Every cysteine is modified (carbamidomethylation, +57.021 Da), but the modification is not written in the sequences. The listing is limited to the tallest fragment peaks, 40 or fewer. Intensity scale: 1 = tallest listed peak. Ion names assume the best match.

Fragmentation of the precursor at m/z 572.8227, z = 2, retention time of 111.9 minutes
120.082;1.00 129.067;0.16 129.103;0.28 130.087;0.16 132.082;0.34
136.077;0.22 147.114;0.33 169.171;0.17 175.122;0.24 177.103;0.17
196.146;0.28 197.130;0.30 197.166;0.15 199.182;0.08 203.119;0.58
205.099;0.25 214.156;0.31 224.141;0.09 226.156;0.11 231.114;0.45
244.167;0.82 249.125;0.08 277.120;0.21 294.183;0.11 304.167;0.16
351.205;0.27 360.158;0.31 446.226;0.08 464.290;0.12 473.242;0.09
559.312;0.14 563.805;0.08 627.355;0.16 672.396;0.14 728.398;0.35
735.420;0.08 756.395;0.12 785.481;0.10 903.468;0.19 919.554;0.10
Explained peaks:
y1	175.122
y6	728.398
b2	205.099
b3	304.167
a2	177.103
Imm-F	120.082
Proposed peptide: GFVLPEIVDR
Confidence: likely, 70%
Runners-up: none

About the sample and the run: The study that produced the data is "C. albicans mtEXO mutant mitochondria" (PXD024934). Sampled organism(s): Candida albicans. Sample conditions: material: isolated mitochondria; extract: FASP trypsin digest. Proteolysis: trypsin. How were the spectra acquired? On LTQ Orbitrap Elite, using HCD.